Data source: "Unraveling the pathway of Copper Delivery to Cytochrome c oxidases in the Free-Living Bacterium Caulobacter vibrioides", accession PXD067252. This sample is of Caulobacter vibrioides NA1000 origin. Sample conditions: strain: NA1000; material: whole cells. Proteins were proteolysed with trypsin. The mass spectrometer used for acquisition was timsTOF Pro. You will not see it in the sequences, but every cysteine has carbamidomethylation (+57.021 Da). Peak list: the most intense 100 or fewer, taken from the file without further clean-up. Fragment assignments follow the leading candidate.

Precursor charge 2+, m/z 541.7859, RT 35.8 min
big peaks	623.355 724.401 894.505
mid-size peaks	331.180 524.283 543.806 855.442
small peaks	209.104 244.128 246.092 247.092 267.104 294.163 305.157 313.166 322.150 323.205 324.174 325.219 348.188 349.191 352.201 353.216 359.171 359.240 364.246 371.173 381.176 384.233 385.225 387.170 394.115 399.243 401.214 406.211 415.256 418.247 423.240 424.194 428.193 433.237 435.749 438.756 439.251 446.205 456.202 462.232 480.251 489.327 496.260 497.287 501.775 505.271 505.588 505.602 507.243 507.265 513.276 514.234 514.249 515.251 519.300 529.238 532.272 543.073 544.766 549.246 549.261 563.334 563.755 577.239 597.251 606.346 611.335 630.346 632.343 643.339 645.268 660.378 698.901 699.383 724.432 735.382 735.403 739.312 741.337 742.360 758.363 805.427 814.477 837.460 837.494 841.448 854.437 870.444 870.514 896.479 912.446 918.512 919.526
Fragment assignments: y6 = 724.401 | y8 = 894.505 | y5 = 623.355 | y4 = 524.283 | a4 = 331.180 | b3 = 246.092 | y7 = 837.494 | y3-NH3 = 406.211 | y4-NH3 = 507.265 | y8-H2O(2+) = 438.756 | y2-NH3 = 305.157 | LTVT internal = 415.256 | y8-NH3(2+) = 439.251 | y9(2+) = 513.276 | y3 = 423.240 | b4 = 359.171
Candidates, best first:
1. GMGLTVTTFR, probability 0.99
PTMs: none | Error: -1.6 ppm | Explained intensity: 44% | Bond coverage: 7 of 9 | Source protein: Nucleoside-diphosphate-sugar epimerase (CCNA_01108, A0A0H3C7B7) | Protein positions: 142-151 | Organism: Caulobacter vibrioides